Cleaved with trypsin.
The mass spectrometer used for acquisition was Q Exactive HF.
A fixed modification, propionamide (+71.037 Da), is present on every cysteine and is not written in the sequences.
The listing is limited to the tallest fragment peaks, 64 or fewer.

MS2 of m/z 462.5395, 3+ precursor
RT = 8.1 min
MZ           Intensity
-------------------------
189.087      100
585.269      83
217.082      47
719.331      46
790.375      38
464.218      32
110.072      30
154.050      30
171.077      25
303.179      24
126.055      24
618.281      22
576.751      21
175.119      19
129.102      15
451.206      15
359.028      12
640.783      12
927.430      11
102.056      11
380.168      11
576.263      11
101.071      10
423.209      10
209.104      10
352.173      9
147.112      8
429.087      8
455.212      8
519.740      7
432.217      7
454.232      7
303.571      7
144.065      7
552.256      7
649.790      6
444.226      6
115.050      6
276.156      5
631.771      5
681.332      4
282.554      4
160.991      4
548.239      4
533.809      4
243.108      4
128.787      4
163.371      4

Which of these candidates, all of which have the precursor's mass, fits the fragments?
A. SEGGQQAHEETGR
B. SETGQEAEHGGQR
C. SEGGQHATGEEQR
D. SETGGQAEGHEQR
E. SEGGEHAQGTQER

C, SEGGQHATGEEQR. The counts of b and y ions that match are 6 for A, 5 for B, 11 for C, 6 for D and 5 for E.

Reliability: secure
Explained peaks:
m/z 175.119: y1
m/z 303.179: y2
m/z 432.217: y3
m/z 618.281: y5
m/z 719.331: y6
m/z 790.375: y7
m/z 927.430: y8
m/z 464.218: y8++
m/z 585.269: y11++
m/z 649.790: y12++
m/z 217.082: b2
m/z 455.212: y8-H2O++
m/z 519.740: y9-NH3++
m/z 548.239: y10-NH3++
m/z 576.263: y11-H2O++
m/z 576.751: y11-NH3++
m/z 640.783: y12-H2O++
m/z 189.087: a2
m/z 115.050: int GG
m/z 209.104: int HA
m/z 243.108: int GGQ
m/z 380.168: int GGQH
m/z 101.071: imm Q
m/z 102.056: imm E
m/z 110.072: imm H